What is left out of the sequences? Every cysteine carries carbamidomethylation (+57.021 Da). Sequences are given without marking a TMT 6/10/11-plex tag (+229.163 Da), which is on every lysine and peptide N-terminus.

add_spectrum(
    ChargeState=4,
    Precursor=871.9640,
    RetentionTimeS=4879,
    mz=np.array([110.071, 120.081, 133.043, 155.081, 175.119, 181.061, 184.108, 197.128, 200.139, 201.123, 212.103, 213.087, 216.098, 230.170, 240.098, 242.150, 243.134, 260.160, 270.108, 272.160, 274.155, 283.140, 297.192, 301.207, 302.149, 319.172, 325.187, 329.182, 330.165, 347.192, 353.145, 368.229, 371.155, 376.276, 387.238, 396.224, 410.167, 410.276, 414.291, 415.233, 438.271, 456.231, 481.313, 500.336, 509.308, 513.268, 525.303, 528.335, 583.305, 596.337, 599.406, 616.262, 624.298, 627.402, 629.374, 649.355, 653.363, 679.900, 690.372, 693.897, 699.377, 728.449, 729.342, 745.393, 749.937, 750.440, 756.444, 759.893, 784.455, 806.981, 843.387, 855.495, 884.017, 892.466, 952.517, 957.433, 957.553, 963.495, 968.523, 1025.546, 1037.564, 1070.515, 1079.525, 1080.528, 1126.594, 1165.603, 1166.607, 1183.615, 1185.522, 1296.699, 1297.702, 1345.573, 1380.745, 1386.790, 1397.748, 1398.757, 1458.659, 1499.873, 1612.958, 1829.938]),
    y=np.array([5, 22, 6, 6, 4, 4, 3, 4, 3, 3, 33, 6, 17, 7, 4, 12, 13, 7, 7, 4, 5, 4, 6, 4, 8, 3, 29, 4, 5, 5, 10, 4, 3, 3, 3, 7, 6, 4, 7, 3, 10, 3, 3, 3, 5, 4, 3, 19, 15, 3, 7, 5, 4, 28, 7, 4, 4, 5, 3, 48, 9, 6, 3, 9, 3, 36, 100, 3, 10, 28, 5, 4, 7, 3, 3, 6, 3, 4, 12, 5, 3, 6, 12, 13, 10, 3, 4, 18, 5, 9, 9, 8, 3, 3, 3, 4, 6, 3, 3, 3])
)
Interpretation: LKGIEEEEILPGFILCDLNNLCHSGR 0.99
PTMs: only the fixed ones
Elemental formula: C147[13C]8H252N38[15N]2O46S2
Precursor mass error: +0.3 ppm
Share of listed intensity explained: 28%
Bond coverage: 17 of 25
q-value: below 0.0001
Protein match: Eukaryotic peptide chain release factor GTP-binding subunit ERF3A (Gspt1, Q8R050)
Neutral mass: 3483.827 Da
Order not shown by the fragments: L1-E5, P11-G12, C16-D17, S24-G25
Ions assigned: 110.071: imm. H; 120.081: imm. F; 133.043: imm. C(cam); 175.119: y(1); 230.170: tag ion; 302.149: y(3)-NH3; 319.172: y(3); 415.233: int. LPGF; 456.231: y(4); 500.336: b(5)²⁺; 616.262: y(5); 629.374: b(7)²⁺; 693.897: b(8)²⁺; 729.342: y(6); 750.440: b(9)²⁺; 806.981: b(10)²⁺; 843.387: y(7); 884.017: b(12)²⁺; 957.433: y(8); 957.553: b(13)²⁺; 1070.515: y(9); 1345.573: y(11); 1386.790: b(8); 1458.659: y(12); 1499.873: b(9); 1612.958: b(10)
Likely interfering peptide: ALNVEPDGTGLTCSLAPNILSQL, 3+, precursor 871.47. Ions: 260.160: y(2); 347.192: y(3); 414.291: b(2); 528.335: b(3); 627.402: b(4); 756.444: b(5); 784.455: y(7); 855.495: y(8); 968.523: b(7); 1025.546: b(8); 1126.594: b(9); 1183.615: b(10); 1296.699: b(11); 1397.748: b(12)

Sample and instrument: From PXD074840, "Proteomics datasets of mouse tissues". Biological source: Mus musculus. Sample conditions: strain: C57BL/6N; sex: male and female mixed in TMT set. Protease used: trypsin. These are HCD spectra acquired on Orbitrap Exploris 240.